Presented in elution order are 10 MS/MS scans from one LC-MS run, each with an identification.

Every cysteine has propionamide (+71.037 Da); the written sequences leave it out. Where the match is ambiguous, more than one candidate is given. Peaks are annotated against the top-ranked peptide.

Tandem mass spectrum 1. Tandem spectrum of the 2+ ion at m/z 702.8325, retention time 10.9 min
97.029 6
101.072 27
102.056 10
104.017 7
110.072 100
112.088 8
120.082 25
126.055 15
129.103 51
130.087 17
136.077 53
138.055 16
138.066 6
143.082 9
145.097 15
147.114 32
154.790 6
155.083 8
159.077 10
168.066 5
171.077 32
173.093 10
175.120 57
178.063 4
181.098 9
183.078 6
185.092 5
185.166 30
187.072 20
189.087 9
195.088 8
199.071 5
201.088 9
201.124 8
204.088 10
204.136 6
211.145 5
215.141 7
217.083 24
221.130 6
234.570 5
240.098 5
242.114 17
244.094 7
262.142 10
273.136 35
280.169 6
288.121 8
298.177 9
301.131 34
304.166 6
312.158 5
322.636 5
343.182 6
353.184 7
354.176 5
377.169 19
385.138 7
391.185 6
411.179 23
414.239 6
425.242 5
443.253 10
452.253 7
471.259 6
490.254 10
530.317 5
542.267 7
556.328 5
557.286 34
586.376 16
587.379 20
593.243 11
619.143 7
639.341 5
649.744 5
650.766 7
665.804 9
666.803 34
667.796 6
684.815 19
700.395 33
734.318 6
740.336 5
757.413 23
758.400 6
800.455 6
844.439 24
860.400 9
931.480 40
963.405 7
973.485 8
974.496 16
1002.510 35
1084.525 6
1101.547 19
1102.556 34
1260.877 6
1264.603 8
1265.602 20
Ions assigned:
147.114,y1
262.142,y2
377.169,y3
490.254,y4
700.395,y6
757.413,y7
844.439,y8
931.480,y9
1002.510,y10
187.072,b2
129.103,y1-H2O
130.087,y1-NH3
385.138,b4-H2O
159.077,a2
242.114,internal SGP
288.121,internal SEA
102.056,imm(E)
Rank 1: ADSEASSGPLLDDK, probable
PTMs: none
Precursor error: +6.3 ppm
Protein: SLIT-ROBO Rho GTPase-activating protein 3 (SRGAP3, O43295)
Neutral mass: 1403.650 Da
Order not fixed by the main ion series: A1-D2, S3-E4, P9-L10

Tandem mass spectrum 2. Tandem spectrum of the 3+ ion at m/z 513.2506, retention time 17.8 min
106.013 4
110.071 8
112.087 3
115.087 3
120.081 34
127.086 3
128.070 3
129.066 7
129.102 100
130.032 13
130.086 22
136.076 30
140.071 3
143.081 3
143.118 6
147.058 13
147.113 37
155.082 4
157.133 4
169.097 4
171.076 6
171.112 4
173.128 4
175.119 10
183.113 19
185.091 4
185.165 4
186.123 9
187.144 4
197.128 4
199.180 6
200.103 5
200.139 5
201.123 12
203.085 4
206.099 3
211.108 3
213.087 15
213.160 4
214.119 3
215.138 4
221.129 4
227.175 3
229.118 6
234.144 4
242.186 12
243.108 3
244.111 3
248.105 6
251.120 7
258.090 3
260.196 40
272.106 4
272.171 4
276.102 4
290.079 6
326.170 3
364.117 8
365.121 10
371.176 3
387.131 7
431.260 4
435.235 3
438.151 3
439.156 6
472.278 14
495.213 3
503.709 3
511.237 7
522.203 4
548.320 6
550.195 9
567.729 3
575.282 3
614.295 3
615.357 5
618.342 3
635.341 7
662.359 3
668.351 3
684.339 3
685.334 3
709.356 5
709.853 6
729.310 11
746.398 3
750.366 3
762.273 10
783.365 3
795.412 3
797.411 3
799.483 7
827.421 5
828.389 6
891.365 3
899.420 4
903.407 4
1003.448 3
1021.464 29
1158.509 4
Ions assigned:
147.113,y1
260.196,y2
472.278,y4
635.341,y5
750.366,y6
1021.464,y8
511.237,y8++
575.282,y9++
276.102,b2
903.407,b7
129.102,y1-H2O
130.086,y1-NH3
242.186,y2-H2O
1003.448,y8-H2O
258.090,b2-H2O
371.176,b3-H2O
147.058,a1
248.105,a2
326.170,internal PDI
387.131,internal PCD
550.195,internal PCDY
762.273,internal PCDYPD
136.076,imm(Y)
Rank 1: CTLKPCDYPDIK, secure
PTMs: only the fixed ones
Precursor error: -1.1 ppm
Protein: Complement factor H (CFH, P08603)
Neutral mass: 1536.730 Da
Order not fixed by the main ion series: C1-T2, P5-C6, P9-D10

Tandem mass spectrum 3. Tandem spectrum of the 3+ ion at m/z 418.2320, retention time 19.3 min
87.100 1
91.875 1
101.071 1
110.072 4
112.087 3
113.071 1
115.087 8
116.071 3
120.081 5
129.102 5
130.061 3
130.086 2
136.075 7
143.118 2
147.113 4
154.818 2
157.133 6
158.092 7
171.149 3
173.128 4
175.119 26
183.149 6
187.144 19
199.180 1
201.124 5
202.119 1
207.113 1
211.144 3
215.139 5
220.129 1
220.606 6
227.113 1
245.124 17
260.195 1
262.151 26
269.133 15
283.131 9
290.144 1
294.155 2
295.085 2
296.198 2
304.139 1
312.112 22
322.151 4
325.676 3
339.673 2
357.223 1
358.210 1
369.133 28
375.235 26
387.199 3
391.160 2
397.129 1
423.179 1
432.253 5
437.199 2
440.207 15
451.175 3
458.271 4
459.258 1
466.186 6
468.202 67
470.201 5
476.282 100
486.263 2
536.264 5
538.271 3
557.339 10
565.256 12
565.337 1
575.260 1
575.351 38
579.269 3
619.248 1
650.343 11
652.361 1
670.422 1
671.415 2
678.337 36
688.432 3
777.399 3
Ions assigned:
175.119,y1
262.151,y2
375.235,y3
476.282,y4
575.351,y5
688.432,y6
312.112,b2
369.133,b3
468.202,b4
565.256,b5
283.131,b5++
678.337,b6
339.673,b6++
158.092,y1-NH3
245.124,y2-NH3
357.223,y3-H2O
358.210,y3-NH3
458.271,y4-H2O
459.258,y4-NH3
557.339,y5-H2O
670.422,y6-H2O
671.415,y6-NH3
440.207,a4
650.343,a6
173.128,internal VT-CO
183.149,internal PL-CO
187.144,internal TI-CO
201.124,internal VT
211.144,internal PL
215.139,internal TI
294.155,internal HGV
110.072,imm(H)
112.087,imm(R-NH3)
Rank 1: CHGVPLVTISR, secure
PTMs: only the fixed ones
Precursor error: -1.3 ppm
Neutral mass: 1251.674 Da
Order not fixed by the main ion series: C1-H2

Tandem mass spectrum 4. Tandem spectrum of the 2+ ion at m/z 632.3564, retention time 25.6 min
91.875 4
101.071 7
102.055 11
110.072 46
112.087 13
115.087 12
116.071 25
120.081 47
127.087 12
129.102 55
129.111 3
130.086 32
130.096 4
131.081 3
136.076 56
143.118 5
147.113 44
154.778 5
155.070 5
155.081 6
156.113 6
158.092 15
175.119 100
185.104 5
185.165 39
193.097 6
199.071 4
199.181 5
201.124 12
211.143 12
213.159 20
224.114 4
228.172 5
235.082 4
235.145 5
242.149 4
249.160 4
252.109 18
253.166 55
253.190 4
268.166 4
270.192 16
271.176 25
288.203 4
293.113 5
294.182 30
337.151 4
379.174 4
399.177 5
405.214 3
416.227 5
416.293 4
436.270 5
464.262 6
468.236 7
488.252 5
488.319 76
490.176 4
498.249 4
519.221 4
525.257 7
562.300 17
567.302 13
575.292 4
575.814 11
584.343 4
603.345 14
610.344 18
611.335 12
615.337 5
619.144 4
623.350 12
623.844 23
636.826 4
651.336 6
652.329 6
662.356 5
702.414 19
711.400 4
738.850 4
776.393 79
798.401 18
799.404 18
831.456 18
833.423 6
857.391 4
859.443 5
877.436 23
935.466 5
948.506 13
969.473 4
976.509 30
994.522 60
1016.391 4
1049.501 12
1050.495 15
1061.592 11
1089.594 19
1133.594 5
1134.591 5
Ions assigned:
175.119,y1
288.203,y2
488.319,y4
603.345,y5
702.414,y6
831.456,y7
994.522,y8
575.814,y9++
270.192,b2
562.300,b4
776.393,b6
877.436,b7
976.509,b8
1089.594,b9
158.092,y1-NH3
271.176,y2-NH3
1133.594,y9-NH3
567.302,y9-NH3++
253.166,b2-NH3
1061.592,a9
623.350,precursor-H2O++
623.844,precursor-NH3++
201.124,internal TV
293.113,internal YE
102.055,imm(E)
112.087,imm(R-NH3)
136.076,imm(Y)
1134.591,y9-NH3 M+1
Rank 1: LRYEVDTVLR, secure
PTMs: none
Precursor error: -0.0 ppm
Protein: Brevican core protein (BCAN, Q96GW7)
Neutral mass: 1262.698 Da
Order not fixed by the main ion series: none
Looks chimeric with: LVNHFVEEFK, charge 2, m/z 631.33; its peaks: y1 147.113, b2 213.159, y2 294.182, b4 464.262, y5 651.336, y6 798.401, y7 935.466, y8 1049.501

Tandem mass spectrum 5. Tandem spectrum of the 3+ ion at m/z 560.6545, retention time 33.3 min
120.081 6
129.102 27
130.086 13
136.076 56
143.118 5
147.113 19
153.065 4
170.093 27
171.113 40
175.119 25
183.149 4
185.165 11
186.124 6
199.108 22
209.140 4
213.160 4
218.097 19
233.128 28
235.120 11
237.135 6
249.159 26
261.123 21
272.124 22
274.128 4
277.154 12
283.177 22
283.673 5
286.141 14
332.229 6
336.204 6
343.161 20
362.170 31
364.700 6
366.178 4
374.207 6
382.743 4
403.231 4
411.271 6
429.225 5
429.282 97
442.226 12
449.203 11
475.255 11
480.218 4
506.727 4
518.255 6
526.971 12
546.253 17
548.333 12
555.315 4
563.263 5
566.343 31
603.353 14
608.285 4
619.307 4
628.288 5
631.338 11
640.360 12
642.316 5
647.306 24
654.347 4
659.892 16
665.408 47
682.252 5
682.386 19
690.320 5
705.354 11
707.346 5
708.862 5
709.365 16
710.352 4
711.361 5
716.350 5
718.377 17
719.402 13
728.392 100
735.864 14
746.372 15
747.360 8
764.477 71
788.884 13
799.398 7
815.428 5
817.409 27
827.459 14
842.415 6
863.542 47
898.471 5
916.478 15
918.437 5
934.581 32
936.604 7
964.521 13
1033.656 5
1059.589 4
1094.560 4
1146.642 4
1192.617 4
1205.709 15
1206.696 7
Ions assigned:
147.113,y1
332.229,y3
429.282,y4
566.343,y5
283.673,y5++
665.408,y6
764.477,y7
382.743,y7++
863.542,y8
934.581,y9
1033.656,y10
1205.709,y12
603.353,y12++
659.892,y13++
526.971,y15+++
199.108,b2
362.170,b3
475.255,b4
647.306,b6
746.372,b7
817.409,b8
916.478,b9
129.102,y1-H2O
130.086,y1-NH3
411.271,y4-H2O
799.398,b8-H2O
898.471,b9-H2O
171.113,a2
619.307,a6
718.377,a7
186.124,internal GK
209.140,internal VH-CO
233.128,internal PY-CO
235.120,internal HP
237.135,internal VH
249.159,internal YL-CO
261.123,internal PY
272.124,internal GDV
277.154,internal YL
283.177,internal PGK
286.141,internal LGD
336.204,internal VVH
343.161,internal GDVA
374.207,internal PYL
449.203,internal YLGD
546.253,internal PYLGD
136.076,imm(Y)
Rank 1: TPYLGDVAVVVHPGKK, secure
PTMs: none
Precursor error: +0.6 ppm
Protein: Dihydropyrimidinase-related protein 5 (DPYSL5, Q9BPU6)
Neutral mass: 1678.942 Da
Order not fixed by the main ion series: G5-D6, G14-K15

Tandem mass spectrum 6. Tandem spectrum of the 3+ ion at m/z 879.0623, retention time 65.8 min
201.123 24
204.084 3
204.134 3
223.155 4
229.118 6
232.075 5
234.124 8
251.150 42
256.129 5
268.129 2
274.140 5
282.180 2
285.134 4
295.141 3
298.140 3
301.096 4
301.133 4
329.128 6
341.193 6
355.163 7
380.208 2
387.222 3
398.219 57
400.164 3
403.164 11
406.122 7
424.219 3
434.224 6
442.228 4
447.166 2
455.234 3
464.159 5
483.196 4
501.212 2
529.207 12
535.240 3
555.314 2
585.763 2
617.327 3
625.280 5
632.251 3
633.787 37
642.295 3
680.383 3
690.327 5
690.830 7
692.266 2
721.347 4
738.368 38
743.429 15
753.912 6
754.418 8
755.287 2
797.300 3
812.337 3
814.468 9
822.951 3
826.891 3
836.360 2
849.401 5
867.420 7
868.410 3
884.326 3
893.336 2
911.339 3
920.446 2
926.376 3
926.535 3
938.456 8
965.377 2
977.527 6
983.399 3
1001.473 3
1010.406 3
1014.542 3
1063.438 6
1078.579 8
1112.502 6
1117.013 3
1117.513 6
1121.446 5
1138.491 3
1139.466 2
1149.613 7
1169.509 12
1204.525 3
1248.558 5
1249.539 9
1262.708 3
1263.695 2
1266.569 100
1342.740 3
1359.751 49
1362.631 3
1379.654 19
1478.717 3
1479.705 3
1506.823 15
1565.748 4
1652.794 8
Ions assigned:
204.134,y2
341.193,y3
455.234,y4
738.368,y6
867.420,y7
938.456,y8
1112.502,y9
1169.509,y10
1266.569,y11
633.787,y11++
1379.654,y12
690.327,y12++
1478.717,y13
1565.748,y14
1652.794,y15
826.891,y15++
1001.473,y18++
1117.013,y20++
229.118,b2
403.164,b3
797.300,b6
884.326,b7
983.399,b8
721.347,y6-NH3
849.401,y7-H2O
920.446,y8-H2O
1248.558,y11-H2O
1249.539,y11-NH3
625.280,y11-NH3++
1362.631,y12-NH3
965.377,b8-H2O
201.123,a2
232.075,internal CG
256.129,internal SVS-H2O
274.140,internal SVS
298.140,internal AEP
329.128,internal PGC
387.222,internal SSVL
400.164,internal PGCA
406.122,internal CGC
529.207,internal PGCAE
535.240,internal PWNH
690.830,y12++ M+1
1117.513,y20++ M+1
Rank 1: DLCGCYSVSSVLPGCAEPWNHGK, secure
PTMs: only the fixed ones
Precursor error: -0.5 ppm
Protein: Immunoglobulin heavy constant alpha 1 (IGHA1, P01876)
Neutral mass: 2634.165 Da
Order not fixed by the main ion series: D1-L2, G4-C5, P18-W19, G22-K23
Looks chimeric with: IHFPLATYAPVISAEK, charge 2, m/z 878.98; its peaks: b2 251.150, b3 398.219, y4 434.224, y7 743.429, y8 814.468, y9 977.527, b9 1014.542, y10 1078.579, y11 1149.613, y13 1359.751, y14 1506.823

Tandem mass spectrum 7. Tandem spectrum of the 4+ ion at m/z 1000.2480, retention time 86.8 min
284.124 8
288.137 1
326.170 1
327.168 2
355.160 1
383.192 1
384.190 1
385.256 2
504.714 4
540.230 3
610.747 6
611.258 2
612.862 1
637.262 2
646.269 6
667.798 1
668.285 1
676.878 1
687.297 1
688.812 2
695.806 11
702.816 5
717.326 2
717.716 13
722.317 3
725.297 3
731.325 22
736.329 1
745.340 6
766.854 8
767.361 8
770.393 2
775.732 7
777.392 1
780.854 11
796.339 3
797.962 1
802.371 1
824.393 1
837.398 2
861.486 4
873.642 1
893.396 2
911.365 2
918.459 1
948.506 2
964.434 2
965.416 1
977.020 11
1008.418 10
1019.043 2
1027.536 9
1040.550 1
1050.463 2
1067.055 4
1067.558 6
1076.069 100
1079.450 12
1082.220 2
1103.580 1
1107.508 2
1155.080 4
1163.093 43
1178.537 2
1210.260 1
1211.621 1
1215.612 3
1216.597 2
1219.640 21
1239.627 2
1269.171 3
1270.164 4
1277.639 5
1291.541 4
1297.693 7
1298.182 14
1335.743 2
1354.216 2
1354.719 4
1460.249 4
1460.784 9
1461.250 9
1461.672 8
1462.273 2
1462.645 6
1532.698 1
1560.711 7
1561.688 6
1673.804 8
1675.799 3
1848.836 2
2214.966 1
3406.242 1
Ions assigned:
385.256,y3
676.878,y11++
861.486,y14++
948.506,y15++
977.020,y16++
1027.536,y17++
1076.069,y18++
717.716,y18+++
1163.093,y19++
775.732,y19+++
1219.640,y20++
1269.171,y21++
1297.693,y22++
1354.216,y23++
1460.249,y25++
284.124,b3
355.160,b4
893.396,b9
964.434,b10
1079.450,b11
540.230,b11++
1291.541,b13
646.269,b13++
702.816,b14++
1461.672,b15
731.325,b15++
1560.711,b16
780.854,b16++
1673.804,b17
837.398,b17++
1335.743,y11-NH3
1019.043,y17-NH3++
1067.055,y18-H2O++
1067.558,y18-NH3++
637.262,b13-H2O++
722.317,b15-H2O++
327.168,a4
288.137,internal CL
326.170,internal PDL
383.192,internal PDLG
1354.719,y23++ M+1
Rank 1: APDAGGCLHADPDLGVLCPTGCQLQEALLQQERPIR, probable
PTMs: only the fixed ones
Precursor error: +0.5 ppm
Protein: Fibrinogen beta chain (FGB, P02675)
Neutral mass: 3996.963 Da
Order not fixed by the main ion series: A1-D3, G5-H9, P12-D13, Q23-Q25, E26-R33, P34-R36

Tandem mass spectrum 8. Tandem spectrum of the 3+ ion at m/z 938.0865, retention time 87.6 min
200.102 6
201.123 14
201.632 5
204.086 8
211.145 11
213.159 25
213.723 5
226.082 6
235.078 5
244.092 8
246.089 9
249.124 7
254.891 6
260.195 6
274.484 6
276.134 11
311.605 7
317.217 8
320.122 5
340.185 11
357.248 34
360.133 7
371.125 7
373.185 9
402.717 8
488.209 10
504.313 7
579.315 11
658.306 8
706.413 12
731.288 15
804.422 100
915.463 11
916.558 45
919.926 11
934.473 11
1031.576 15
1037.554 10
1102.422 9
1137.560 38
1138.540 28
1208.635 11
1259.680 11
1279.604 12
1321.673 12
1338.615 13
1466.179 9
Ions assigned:
260.195,y2
317.217,y3
579.315,y5
804.422,y8
402.717,y8++
1137.560,y11
1338.615,y13
246.089,b2
360.133,b3
915.463,y9-H2O
276.134,internal GAF
320.122,internal FDG
340.185,internal PLE
373.185,internal PGAF
488.209,internal PGAFD
Rank 1: NMNCIEMGGNPLENSGFEPGAFDGLK, probable
PTMs: only the fixed ones
Precursor error: +2.6 ppm
Protein: Biglycan (BGN, P21810)
Neutral mass: 2811.238 Da
Order not fixed by the main ion series: N1-M2, C4-E13, N14-S15, G16-E18, P19-A21, F22-D23, L25-K26

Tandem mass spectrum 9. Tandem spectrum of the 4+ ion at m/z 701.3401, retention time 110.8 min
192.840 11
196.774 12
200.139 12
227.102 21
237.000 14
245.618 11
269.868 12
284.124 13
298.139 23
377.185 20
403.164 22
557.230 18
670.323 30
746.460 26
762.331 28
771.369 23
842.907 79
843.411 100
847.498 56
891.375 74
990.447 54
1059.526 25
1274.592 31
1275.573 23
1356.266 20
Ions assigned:
762.331,y6
891.375,y7
990.447,y8
1274.592,y11
842.907,y15++
403.164,b3
670.323,b6
771.369,b7
227.102,internal EP
298.139,internal PEA
843.411,y15++ M+1
Rank 1: ICDPGLTAFEPEALGNLVEGMDFHR, probable
PTMs: only the fixed ones
Precursor error: +5.7 ppm
Protein: Calcium/calmodulin-dependent protein kinase type II subunit delta (CAMK2D, Q13557)
Neutral mass: 2801.331 Da
Order not fixed by the main ion series: I1-D3, P4-L6, A8-E10, P11-L14, G15-L17, G20-R25

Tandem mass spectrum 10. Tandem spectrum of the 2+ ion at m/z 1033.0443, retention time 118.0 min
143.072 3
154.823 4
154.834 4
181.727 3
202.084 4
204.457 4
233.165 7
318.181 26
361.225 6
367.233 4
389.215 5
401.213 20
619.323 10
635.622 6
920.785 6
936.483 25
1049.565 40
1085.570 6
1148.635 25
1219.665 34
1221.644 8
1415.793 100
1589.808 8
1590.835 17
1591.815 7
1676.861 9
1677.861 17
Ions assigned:
401.213,y3
936.483,y8
1049.565,y9
1148.635,y10
1219.665,y11
1415.793,y13
1589.808,y14
1676.861,y15
318.181,b3
389.215,b4
233.165,a2
361.225,a4
367.233,internal PVAV
1677.861,y15 M+1
Rank 1: LFGASCPVAVLSSFLTPER, secure
PTMs: only the fixed ones
Precursor error: +1.3 ppm
Protein: Alpha-mannosidase 2C1 (MAN2C1, Q9NTJ4)
Neutral mass: 2064.074 Da
Order not fixed by the main ion series: L1-G3, P7-V8, S12-T16, P17-R19

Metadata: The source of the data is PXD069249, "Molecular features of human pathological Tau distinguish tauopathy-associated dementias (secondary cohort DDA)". Sample source (organism): Homo sapiens. Pathological Tau was isolated from post-mortem brain tissue of people with different tauopathies to find disease-specific molecular features. This subset compares progressive supranuclear palsy, corticobasal degeneration and Pick's disease in one brain region (Brodmann area 39). Brain homogenised, sarkosyl-insoluble fraction isolated, FASP digestion with trypsin, C18 desalting; nanoLC (120 min gradient, C18) on Q Exactive, label-free DDA with HCD. The sample: material: brain tissue, Brodmann area 39; extract: sarkosyl-insoluble fraction; clinical group: progressive supranuclear palsy. Proteins were subjected to digestion with trypsin. Mass spectrometer Q Exactive HF, fragmentation HCD.